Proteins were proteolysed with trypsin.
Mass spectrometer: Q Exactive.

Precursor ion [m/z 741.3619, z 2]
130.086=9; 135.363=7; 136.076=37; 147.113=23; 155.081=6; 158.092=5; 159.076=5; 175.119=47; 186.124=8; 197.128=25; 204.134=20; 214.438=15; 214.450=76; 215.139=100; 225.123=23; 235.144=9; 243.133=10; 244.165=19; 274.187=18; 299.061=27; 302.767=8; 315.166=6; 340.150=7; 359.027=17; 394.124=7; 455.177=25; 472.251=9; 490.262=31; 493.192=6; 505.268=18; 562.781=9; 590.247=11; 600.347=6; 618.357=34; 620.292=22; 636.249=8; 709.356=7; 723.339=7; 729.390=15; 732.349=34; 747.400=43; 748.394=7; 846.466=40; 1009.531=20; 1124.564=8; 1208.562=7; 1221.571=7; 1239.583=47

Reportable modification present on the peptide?
Yes, modified as follows: deamidation on Q1 and deamidation on N3.

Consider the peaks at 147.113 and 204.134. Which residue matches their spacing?
Observed 57.021, residue mass 57.021, matched to glycine (G).

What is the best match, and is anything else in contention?
Q(deam)IN(deam)DYVEKGTQGK
Est. probability: 99%

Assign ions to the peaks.
147.11 y1, 204.13 y2, 490.26 y5, 618.36 y6, 747.40 y7, 846.47 y8, 1009.53 y9, 505.27 y9(2+), 1124.56 y10, 562.78 y10(2+), 1239.58 y11, 620.29 y11(2+), 243.13 b2, 636.25 b5, 130.09 y1-NH3, 186.12 y2-H2O, 315.17 y3-NH3, 472.25 y5-H2O, 600.35 y6-H2O, 729.39 y7-H2O, 1221.57 y11-H2O, 225.12 b2-H2O, 340.15 b3-H2O, 455.18 b4-H2O, 215.14 a2, 732.35 p-H2O(2+), 159.08 int. GT, 394.12 int. N(deam)DY, 493.19 int. N(deam)DYV, 136.08 imm Y

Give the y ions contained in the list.
y1, y2, y5, y6, y7, y8, y9, y10 and y11.